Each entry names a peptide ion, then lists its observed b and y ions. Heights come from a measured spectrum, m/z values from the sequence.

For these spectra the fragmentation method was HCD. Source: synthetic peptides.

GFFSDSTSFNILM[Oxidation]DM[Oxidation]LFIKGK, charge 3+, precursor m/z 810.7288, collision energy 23
147.113 1 y1
204.134 3 y2
205.097 26 b2
332.229 2 y3
352.166 25 b3
439.198 9 b4
554.225 7 b5
614.327 1 y10++
641.257 4 b6
670.869 1 y11++
727.891 4 y12++
742.304 3 b7
801.425 14 y13++
844.941 22 y14++
852.501 1 y7
895.465 23 y15++
938.981 37 y16++
967.528 2 y8
996.494 56 y17++
1040.010 100 y18++
1113.545 55 y19++
1114.026 64 b19++
1114.563 36 y9

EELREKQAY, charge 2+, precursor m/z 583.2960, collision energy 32
182.081 70 y1
253.118 57 y2
259.092 21 b2
372.177 2 b3
381.177 9 y3
393.211 6 b6++
397.711 2 y6++
454.253 31 y7++
457.241 70 b7++
492.759 87 b8++
509.272 5 y4
518.775 12 y8++
528.278 12 b4
638.314 6 y5
657.320 21 b5
785.415 100 b6
794.416 10 y6
907.500 23 y7
913.474 53 b7
984.511 9 b8
1036.542 5 y8

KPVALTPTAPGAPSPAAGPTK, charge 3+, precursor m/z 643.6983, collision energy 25
147.113 2 y1
226.155 1 b2
248.160 2 y2
321.184 2 y7++
402.235 1 y4
404.750 1 b8++
413.227 12 y9++
440.269 3 b9++
448.745 2 y10++
488.795 2 b10++
509.345 2 b5
517.306 6 b11++
525.783 39 y12++
552.824 7 b12++
561.301 3 y13++
610.392 4 b6
641.362 6 y7
644.867 100 b14++
660.351 1 y15++
728.394 2 y8
808.493 3 b8
825.446 27 y9
879.530 17 b9
896.484 1 y10
953.505 3 y11
1033.604 2 b11
1050.558 7 y12
1104.641 5 b12

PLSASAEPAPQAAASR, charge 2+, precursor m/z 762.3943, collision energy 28
175.119 3 y1
211.144 13 b2
262.151 2 y2
298.176 12 b3
333.188 2 y3
369.213 9 b4
404.225 2 y4
434.735 2 y9++
456.245 8 b5
475.262 1 y5
527.282 6 b6
656.325 29 b7
657.326 7 y14++
700.374 13 y7
753.378 16 b8
771.411 3 y8
824.415 4 b9
868.464 100 y9
997.506 21 y10
1068.543 15 y11
1155.575 21 y12
1226.612 7 y13
1313.644 18 y14

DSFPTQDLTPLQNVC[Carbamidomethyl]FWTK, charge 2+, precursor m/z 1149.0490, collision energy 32
147.113 5 y1
203.066 3 b2
248.160 15 y2
350.135 4 b3
434.240 18 y3
447.187 3 b4
548.235 2 b5
581.308 15 y4
646.826 4 y10++
676.294 2 b6
697.350 1 y11++
741.339 34 y5
791.321 2 b7
840.407 10 y6
875.435 1 y14++
904.405 2 b8
954.450 17 y7
974.485 3 y16++
1005.452 3 b9
1048.020 2 y17++
1082.509 10 y8
1102.505 1 b10
1195.593 4 y9
1292.646 100 y10
1393.693 26 y11
1506.777 10 y12
1621.804 10 y13
1749.863 1 y14
1850.911 1 y15
1947.963 1 y16

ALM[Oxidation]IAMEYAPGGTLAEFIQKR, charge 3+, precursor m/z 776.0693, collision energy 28
175.119 4 y1
185.128 11 b2
303.214 2 y2
332.164 79 b3
346.216 1 y5++
410.737 1 y6++
431.272 5 y3
445.248 17 b4
446.256 6 y7++
502.798 1 y8++
516.285 23 b5
544.357 3 y4
553.322 1 y9++
581.833 1 y10++
610.343 2 y11++
647.326 7 b6
658.870 100 y12++
691.425 5 y5
694.388 37 y13++
775.920 43 y14++
820.468 5 y6
840.441 34 y15++
891.505 8 y7
905.961 62 y16++
939.431 2 b8
941.480 60 y17++
998.022 27 y18++
1004.589 3 y8
1010.469 2 b9
1071.540 6 y19++
1105.636 2 y9
1162.658 2 y10
1219.679 3 y11
1316.732 29 y12
1387.769 3 y13
1550.833 1 y14

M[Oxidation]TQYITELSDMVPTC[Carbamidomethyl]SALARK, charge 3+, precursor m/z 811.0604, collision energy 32
147.113 7 y1
249.090 8 b2
377.149 11 b3
502.271 22 y9++
540.212 9 b4
645.404 5 y6
653.296 6 b5
805.435 12 y7
883.387 7 b7
889.942 5 y16++
906.483 8 y8
996.471 4 b8
1003.535 100 y9
1028.016 4 y18++
1102.604 14 y10
1198.530 7 b10
1233.644 6 y11
1348.671 4 y12
1435.703 6 y13

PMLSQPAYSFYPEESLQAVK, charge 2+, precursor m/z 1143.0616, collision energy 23
147.113 3 y1
229.101 14 b2
246.181 5 y2
317.218 8 y3
342.185 20 b3
429.217 10 b4
445.277 6 y4
557.275 100 b5
558.361 2 y5
645.393 7 y6
654.328 3 b6
725.365 11 b7
774.436 3 y7
864.928 11 y15++
888.428 29 b8
928.957 6 y16++
972.473 5 y17++
975.460 8 b9
1000.531 53 y9
1029.015 7 y18++
1122.529 13 b10
1163.594 25 y10
1285.592 21 b11
1310.663 10 y11
1397.695 24 y12
1560.758 6 y13
1728.848 28 y15

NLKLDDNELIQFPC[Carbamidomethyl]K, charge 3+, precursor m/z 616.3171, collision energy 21
147.113 7 y1
202.602 1 y3++
228.134 10 b2
276.136 2 y4++
307.143 5 y2
340.165 10 y5++
356.229 2 b3
396.707 23 y6++
404.196 50 y3
407.209 6 b7++
453.249 13 y7++
469.313 2 b4
471.730 57 b8++
517.771 1 y8++
528.272 48 b9++
551.265 60 y4
584.340 3 b5
584.814 22 b10++
648.843 11 b11++
679.323 100 y5
689.819 1 y11++
699.367 5 b6
722.378 7 b12++
770.904 1 b13++
792.407 91 y6
810.409 8 y13++
813.410 10 b7
850.919 1 b14++
866.951 1 y14++
905.491 23 y7
942.453 73 b8
1034.534 1 y8
1055.537 47 b9
1168.621 8 b10
1296.679 2 b11
1443.748 1 b12

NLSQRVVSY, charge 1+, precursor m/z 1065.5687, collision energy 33
228.134 43 b2
599.326 100 b5
698.394 45 b6
797.463 44 b7
884.495 60 b8

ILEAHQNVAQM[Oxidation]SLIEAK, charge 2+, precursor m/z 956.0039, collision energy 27
147.113 29 y1
218.150 99 y2
227.175 31 b2
347.193 100 y3
356.218 27 b3
427.255 10 b4
460.277 60 y4
552.793 4 b10++
553.300 4 y10++
564.314 78 b5
573.361 15 y5
626.311 19 b11++
660.393 31 y6
669.827 37 b12++
674.350 9 y12++
692.373 90 b6
726.369 18 b13++
742.880 100 y13++
778.398 81 y14++
782.911 12 b14++
806.416 41 b7
807.428 38 y7
842.920 60 y15++
847.433 14 b15++
882.951 10 b16++
899.462 24 y16++
905.484 99 b8
935.487 27 y8
976.521 45 b9
1006.524 74 y9
1104.580 37 b10
1105.592 51 y10
1219.635 64 y11
1251.615 21 b11
1338.647 19 b12
1347.694 57 y12
1451.731 25 b13
1484.753 22 y13
1564.815 39 b14
1684.832 4 y15
1693.858 25 b15
1764.895 6 b16

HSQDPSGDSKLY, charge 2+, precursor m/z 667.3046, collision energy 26
182.081 2 y1
225.098 19 b2
295.165 15 y2
353.157 5 b3
412.662 1 b8++
423.260 4 y3
456.178 2 b9++
468.184 57 b4
510.292 16 y4
520.226 9 b10++
565.237 2 b5
576.768 100 b11++
652.269 6 b6
682.341 2 y6
709.290 3 b7
769.373 1 y7
824.317 35 b8
866.425 48 y8
911.349 37 b9
981.452 6 y9
1039.444 30 b10
1109.511 9 y10
1196.543 14 y11